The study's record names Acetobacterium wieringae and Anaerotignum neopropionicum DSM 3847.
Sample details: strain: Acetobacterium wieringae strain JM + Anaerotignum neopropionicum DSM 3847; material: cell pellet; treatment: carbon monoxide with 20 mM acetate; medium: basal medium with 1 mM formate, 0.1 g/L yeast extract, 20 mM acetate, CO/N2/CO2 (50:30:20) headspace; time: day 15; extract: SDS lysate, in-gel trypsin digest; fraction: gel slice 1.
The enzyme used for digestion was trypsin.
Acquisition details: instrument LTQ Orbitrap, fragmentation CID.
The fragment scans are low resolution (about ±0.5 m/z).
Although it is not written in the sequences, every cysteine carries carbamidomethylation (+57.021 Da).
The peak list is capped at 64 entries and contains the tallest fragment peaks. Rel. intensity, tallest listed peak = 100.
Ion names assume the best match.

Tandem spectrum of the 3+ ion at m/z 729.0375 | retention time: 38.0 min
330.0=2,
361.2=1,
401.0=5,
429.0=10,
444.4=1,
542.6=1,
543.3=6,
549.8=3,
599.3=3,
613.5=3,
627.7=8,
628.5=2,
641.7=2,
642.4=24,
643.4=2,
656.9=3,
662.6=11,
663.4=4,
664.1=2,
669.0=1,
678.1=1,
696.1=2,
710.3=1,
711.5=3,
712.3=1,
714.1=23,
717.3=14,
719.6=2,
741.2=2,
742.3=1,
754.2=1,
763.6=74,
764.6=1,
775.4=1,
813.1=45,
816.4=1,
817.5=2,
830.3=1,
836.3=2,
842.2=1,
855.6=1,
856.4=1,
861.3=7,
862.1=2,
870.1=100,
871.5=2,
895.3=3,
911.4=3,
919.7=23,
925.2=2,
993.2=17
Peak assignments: 741.2: y6 | 549.8: y9++ | 599.3: y10++ | 627.7: y11++ | 763.6: y14++ | 813.1: y15++ | 870.1: y16++ | 919.7: y17++ | 613.5: y17+++ | 993.2: y18++ | 662.6: y18+++ | 543.3: b5-H2O | 642.4: b6-H2O | 714.1: y13++ or b14-H2O++ | 643.4: b6-H2O 13C | 742.3: y6 13C
Proposed peptides: {"EAFVNVVTAGVDKNNMFTTK": "very strong"}
Error: +1.0 ppm | Intensity explained: 79% | Bond coverage: 9 of 19 | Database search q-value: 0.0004 | Species: Anaerotignum neopropionicum | Residues whose order the peaks leave open: E1-A2, V7-A9, D12-N14, N15-K20